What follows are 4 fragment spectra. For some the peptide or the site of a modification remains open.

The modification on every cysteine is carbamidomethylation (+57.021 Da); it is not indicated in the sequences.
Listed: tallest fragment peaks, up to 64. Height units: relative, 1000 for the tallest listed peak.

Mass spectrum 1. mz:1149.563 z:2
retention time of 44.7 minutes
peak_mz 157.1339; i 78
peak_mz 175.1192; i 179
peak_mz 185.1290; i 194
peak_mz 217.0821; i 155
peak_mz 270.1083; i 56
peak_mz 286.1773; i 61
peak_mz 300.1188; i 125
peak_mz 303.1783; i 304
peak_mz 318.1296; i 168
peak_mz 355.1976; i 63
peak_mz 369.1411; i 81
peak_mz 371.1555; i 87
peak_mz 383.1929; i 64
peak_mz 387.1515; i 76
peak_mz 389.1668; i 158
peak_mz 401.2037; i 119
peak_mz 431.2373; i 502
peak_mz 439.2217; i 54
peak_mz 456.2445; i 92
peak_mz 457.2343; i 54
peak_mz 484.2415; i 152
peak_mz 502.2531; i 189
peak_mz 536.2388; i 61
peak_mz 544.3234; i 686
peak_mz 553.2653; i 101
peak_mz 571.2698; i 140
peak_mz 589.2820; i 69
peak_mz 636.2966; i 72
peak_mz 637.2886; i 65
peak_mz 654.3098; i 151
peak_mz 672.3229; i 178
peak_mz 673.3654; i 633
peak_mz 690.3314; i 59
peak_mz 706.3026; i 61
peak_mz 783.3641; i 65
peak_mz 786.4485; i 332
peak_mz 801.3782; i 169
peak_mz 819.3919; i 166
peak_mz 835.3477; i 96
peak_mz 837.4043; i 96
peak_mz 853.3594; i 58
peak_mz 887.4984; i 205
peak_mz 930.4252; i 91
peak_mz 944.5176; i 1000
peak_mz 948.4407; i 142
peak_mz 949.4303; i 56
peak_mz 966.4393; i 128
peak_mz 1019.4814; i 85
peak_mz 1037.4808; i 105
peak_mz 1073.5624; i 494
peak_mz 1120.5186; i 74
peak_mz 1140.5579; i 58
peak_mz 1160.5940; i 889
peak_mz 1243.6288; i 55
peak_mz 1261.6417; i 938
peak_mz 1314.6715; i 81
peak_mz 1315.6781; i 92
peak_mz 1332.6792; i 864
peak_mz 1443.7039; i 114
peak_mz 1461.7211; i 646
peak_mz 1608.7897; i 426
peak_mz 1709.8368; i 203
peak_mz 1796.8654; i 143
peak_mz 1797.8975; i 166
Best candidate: LATDTSTFEATSEGTLELQQR [secure]
Protein match: Zinc finger protein 232 (ZNF232, Q9UNY5)
Measured neutral mass: 2297.111 Da
Residues whose order the peaks leave open: L1-A2
Peak annotations: 175.1192: y1 | 303.1783: y2 | 431.2373: y3 | 544.3234: y4 | 673.3654: y5 | 786.4485: y6 | 887.4984: y7 | 944.5176: y8 | 1073.5624: y9 | 1160.5940: y10 | 1261.6417: y11 | 1332.6792: y12 | 1461.7211: y13 | 1608.7897: y14 | 1709.8368: y15 | 1796.8654: y16 | 185.1290: b2 | 286.1773: b3 | 401.2037: b4 | 502.2531: b5 | 589.2820: b6 | 690.3314: b7 | 837.4043: b8 | 966.4393: b9 | 1037.4808: b10 | 1243.6288: y11-H2O | 1314.6715: y12-H2O | 1443.7039: y13-H2O | 383.1929: b4-H2O | 484.2415: b5-H2O | 571.2698: b6-H2O | 672.3229: b7-H2O | 819.3919: b8-H2O | 948.4407: b9-H2O | 1120.5186: b11-H2O | 157.1339: a2 | 1140.5579: parent-H2O²⁺ | 217.0821: internal TD | 300.1188: internal TDT-H2O | 318.1296: internal TDT | 389.1668: internal ATDT | 1315.6781: y12-H2O isotope

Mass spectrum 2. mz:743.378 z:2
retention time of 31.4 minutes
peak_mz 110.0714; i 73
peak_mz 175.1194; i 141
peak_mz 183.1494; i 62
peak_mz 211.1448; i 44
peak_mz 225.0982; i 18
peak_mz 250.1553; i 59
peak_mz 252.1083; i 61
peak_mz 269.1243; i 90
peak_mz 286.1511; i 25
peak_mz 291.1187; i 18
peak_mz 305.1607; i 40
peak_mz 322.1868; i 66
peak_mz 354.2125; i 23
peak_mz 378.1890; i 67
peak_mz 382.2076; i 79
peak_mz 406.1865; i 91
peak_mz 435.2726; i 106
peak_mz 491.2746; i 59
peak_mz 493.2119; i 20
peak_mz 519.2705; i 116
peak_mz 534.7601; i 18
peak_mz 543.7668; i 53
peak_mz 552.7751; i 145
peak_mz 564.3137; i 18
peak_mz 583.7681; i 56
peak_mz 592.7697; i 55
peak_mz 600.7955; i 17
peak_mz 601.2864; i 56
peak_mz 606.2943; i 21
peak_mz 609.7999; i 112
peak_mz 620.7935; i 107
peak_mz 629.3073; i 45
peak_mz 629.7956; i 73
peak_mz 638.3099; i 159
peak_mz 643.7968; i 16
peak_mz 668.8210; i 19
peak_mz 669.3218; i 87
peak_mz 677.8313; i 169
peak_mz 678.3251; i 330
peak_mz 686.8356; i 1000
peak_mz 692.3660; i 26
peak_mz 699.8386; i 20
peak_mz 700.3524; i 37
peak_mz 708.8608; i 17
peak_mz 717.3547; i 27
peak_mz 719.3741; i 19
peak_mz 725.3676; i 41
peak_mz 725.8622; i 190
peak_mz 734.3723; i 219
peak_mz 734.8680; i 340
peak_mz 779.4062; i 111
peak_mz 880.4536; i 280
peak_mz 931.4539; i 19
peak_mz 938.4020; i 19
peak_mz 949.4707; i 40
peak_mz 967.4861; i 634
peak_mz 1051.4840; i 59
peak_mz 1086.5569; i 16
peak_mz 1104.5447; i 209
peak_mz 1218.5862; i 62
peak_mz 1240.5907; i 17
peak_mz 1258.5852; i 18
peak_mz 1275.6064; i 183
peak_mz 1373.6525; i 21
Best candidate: LPGNHSTSQEIFR [secure]
Protein match: Zinc finger protein 232 (ZNF232, Q9UNY5)
Measured neutral mass: 1484.741 Da
Residues whose order the peaks leave open: none
Peak annotations: 175.1194: y1 | 322.1868: y2 | 435.2726: y3 | 564.3137: y4 | 692.3660: y5 | 779.4062: y6 | 880.4536: y7 | 967.4861: y8 | 1104.5447: y9 | 552.7751: y9²⁺ | 1218.5862: y10 | 609.7999: y10²⁺ | 1275.6064: y11 | 638.3099: y11²⁺ | 686.8356: y12²⁺ | 211.1448: b2 | 382.2076: b4 | 519.2705: b5 | 606.2943: b6 | 1051.4840: b10 | 305.1607: y2-NH3 | 949.4707: y8-H2O | 543.7668: y9-H2O²⁺ | 600.7955: y10-H2O²⁺ | 601.2864: y10-NH3²⁺ | 1258.5852: y11-NH3 | 629.3073: y11-H2O²⁺ | 629.7956: y11-NH3²⁺ | 677.8313: y12-H2O²⁺ | 678.3251: y12-NH3²⁺ | 250.1553: b3-H2O | 183.1494: a2 | 354.2125: a4 | 491.2746: a5 | 734.3723: parent-H2O²⁺ | 734.8680: parent-NH3²⁺ | 225.0982: internal HS | 252.1083: internal NH | 269.1243: internal PGN | 406.1865: internal PGNH | 110.0714: immonium H

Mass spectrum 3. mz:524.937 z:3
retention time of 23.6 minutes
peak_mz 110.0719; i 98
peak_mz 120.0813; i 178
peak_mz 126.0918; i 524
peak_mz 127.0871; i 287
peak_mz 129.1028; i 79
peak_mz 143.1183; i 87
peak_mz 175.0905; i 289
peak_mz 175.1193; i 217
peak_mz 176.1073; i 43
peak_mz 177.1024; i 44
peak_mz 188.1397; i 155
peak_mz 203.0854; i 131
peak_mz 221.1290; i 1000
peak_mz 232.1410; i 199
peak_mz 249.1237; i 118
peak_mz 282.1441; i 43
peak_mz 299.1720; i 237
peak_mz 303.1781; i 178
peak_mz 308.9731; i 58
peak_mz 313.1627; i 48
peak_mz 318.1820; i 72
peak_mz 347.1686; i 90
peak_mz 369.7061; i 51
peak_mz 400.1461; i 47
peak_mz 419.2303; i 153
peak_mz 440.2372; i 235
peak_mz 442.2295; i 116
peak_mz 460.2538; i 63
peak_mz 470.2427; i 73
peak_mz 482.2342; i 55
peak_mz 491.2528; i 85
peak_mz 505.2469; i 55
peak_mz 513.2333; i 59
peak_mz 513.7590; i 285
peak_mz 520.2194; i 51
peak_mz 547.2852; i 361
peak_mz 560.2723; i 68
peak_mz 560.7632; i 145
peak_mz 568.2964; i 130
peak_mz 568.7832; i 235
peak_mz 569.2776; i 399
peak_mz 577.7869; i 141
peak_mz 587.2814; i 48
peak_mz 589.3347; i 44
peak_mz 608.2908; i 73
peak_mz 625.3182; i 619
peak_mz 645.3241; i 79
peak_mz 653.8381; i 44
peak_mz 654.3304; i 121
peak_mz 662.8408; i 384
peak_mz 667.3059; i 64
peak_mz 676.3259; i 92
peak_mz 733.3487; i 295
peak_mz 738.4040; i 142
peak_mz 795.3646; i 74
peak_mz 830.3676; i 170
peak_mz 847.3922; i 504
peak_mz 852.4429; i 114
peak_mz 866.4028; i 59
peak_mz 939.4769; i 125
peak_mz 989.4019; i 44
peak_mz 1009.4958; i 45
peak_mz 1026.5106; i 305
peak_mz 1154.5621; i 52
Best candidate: (+42.01)-TFKQSSNLGQHQR [favoured]; TFK(+42.01)QSSNLGQHQR [outside chance]
The fragments leave the site open.
Protein match: Zinc finger protein 232 (ZNF232, Q9UNY5)
Measured neutral mass: 1571.789 Da
Peak annotations for the leading candidate: 175.1193: y1 | 303.1781: y2 | 440.2372: y3 | 568.2964: y4 | 625.3182: y5 | 313.1627: y5²⁺ | 738.4040: y6 | 369.7061: y6²⁺ | 852.4429: y7 | 939.4769: y8 | 470.2427: y8²⁺ | 1026.5106: y9 | 513.7590: y9²⁺ | 1154.5621: y10 | 577.7869: y10²⁺ | 419.2303: b3 | 547.2852: b4 | 608.2908: y5-NH3 | 505.2469: y9-NH3²⁺ | 568.7832: y10-H2O²⁺ | 569.2776: y10-NH3²⁺ | 299.1720: internal LGQ | 110.0719: immonium H | 120.0813: immonium F
Another precursor seems to contribute: SPAQEESFR, charge 2, m/z 525.75; its peaks: 513.2333: b5 | 667.3059: y5 | 795.3646: y6 | 866.4028: y7

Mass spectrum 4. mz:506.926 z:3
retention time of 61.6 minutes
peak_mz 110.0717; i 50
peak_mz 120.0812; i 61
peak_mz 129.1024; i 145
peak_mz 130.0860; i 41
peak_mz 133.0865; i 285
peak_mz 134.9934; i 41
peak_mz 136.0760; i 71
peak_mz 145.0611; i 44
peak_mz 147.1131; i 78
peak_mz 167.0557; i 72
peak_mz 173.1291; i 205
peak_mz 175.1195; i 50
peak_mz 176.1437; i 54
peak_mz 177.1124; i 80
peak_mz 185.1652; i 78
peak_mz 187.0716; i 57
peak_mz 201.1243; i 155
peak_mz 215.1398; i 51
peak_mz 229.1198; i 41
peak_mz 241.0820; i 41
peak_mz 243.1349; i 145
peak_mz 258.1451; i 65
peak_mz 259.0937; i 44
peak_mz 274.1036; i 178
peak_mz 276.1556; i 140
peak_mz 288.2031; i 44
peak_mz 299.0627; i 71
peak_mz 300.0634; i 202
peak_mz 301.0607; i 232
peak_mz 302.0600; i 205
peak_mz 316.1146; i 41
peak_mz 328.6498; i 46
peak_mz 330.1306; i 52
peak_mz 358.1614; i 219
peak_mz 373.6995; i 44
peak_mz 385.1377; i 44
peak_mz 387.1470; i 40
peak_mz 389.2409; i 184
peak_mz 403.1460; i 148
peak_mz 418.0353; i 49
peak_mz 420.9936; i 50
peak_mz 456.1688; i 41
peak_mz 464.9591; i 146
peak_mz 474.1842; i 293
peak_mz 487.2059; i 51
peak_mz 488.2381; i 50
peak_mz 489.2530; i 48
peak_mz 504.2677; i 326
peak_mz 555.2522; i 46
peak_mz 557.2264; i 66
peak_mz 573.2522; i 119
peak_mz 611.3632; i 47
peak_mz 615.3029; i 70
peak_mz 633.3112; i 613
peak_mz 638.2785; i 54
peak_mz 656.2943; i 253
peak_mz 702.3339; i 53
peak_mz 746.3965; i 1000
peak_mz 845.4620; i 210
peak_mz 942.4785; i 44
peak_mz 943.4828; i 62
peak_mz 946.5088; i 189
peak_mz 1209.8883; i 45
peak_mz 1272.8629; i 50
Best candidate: SGEEAVTVLEDLEK [secure]
Protein match: Zinc finger protein 232 (ZNF232, Q9UNY5)
Measured neutral mass: 1517.756 Da
Residues whose order the peaks leave open: S1-G2
Peak annotations: 147.1131: y1 | 276.1556: y2 | 389.2409: y3 | 504.2677: y4 | 633.3112: y5 | 746.3965: y6 | 373.6995: y6²⁺ | 845.4620: y7 | 946.5088: y8 | 145.0611: b2 | 274.1036: b3 | 403.1460: b4 | 474.1842: b5 | 573.2522: b6 | 129.1024: y1-H2O | 130.0860: y1-NH3 | 258.1451: y2-H2O | 615.3029: y5-H2O | 385.1377: b4-H2O | 456.1688: b5-H2O | 656.2943: b7-H2O | 173.1291: internal VT-CO | 187.0716: internal GE | 201.1243: internal VT | 215.1398: internal LE-CO | 229.1198: internal DL | 241.0820: internal EE-H2O | 243.1349: internal LE | 259.0937: internal EE | 316.1146: internal GEE | 330.1306: internal EEA | 358.1614: internal LED | 487.2059: internal EDLE

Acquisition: The sample was prepared from Homo sapiens. The peptides result from digestion with trypsin. The method of fragmentation was HCD.